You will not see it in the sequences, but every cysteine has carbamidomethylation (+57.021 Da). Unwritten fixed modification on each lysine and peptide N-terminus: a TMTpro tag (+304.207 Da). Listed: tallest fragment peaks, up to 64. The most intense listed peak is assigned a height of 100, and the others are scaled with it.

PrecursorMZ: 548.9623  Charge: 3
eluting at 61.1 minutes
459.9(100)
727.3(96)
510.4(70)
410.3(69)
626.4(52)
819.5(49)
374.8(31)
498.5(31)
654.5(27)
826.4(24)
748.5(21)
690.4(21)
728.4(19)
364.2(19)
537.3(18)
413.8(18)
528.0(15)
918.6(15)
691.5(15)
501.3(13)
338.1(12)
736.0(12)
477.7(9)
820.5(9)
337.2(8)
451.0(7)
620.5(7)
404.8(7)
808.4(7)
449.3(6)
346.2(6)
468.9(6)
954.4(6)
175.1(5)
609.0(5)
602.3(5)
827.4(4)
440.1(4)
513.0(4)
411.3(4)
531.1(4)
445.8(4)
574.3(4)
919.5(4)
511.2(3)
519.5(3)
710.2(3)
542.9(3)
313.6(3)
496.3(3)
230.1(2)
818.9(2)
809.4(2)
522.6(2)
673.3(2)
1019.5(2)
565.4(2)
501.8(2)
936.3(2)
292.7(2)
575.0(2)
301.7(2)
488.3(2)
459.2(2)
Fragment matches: 175.1 y1+, 338.1 y2+, 498.5 y3+, 626.4 y4+, 727.3 y5+, 364.2 y5++, 826.4 y6+, 413.8 y6++, 449.3 y7++, 954.4 y8+, 477.7 y8++, 519.5 b2+, 620.5 b3+, 748.5 b5+, 374.8 b5++, 819.5 b6+, 410.3 b6++, 918.6 b7+, 459.9 b7++, 510.4 b8++, 574.3 b9++, 654.5 b10++, 736.0 b11++, 602.3 b3-H2O+, 501.3 b2-H2O+ or b8-H2O++, 728.4 y5+ iso1, 820.5 b6+ iso1, 827.4 y6+ iso1, 919.5 b7+ iso1
Interpretation: LTTAGAVTQCYR - 0.99
Modifications: only the fixed ones; Explained intensity: 80%; Taxon: Mus musculus; Observed mass: 1643.865 Da; Stretches of unproven order: L1-T2

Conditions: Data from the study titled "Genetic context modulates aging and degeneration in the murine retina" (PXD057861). Species of origin: Mus musculus. Sample conditions: material: retina; mixed conditions: nine mouse strains at 4, 12 and 18 months, both sexes, plus pooled carrier channel. The digestion used trypsin. Note that the data were acquired on Orbitrap Eclipse with CID fragmentation. Fragment m/z values are accurate only to about 0.5.